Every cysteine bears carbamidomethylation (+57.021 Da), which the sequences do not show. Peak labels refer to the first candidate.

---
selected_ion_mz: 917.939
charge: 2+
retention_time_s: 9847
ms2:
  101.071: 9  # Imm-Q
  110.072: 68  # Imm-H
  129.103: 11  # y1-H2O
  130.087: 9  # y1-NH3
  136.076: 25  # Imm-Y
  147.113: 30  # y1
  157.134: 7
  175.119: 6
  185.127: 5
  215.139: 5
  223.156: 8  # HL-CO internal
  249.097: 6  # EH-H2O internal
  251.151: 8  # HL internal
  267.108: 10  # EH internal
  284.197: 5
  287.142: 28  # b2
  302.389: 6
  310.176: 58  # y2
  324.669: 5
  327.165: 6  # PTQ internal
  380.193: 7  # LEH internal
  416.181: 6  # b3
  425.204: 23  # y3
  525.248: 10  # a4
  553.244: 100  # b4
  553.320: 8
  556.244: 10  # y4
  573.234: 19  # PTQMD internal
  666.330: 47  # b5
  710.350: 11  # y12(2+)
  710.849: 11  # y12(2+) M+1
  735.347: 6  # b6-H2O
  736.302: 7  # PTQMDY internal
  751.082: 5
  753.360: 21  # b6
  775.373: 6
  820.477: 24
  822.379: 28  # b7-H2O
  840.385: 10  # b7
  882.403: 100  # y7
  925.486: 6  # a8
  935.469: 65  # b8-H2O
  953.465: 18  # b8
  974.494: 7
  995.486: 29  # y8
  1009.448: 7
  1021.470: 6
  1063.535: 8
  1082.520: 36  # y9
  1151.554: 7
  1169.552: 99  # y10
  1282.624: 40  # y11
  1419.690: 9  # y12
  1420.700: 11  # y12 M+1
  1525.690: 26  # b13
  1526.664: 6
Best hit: [+42.0106]-MLEHLSSLPTQMDYK
Posterior probability: 0.99
Alternatives: none
Calculated monoisotopic mass: 1833.8641 Da
Protein: Signal peptidase complex subunit 1 (SPCS1, Q9Y6A9)
Protein positions: 68-82
Neutral mass: 1833.863 Da

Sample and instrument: The sample derives from Homo sapiens. The sample: strain: MCF7; material: cell line. Frag. method: HCD.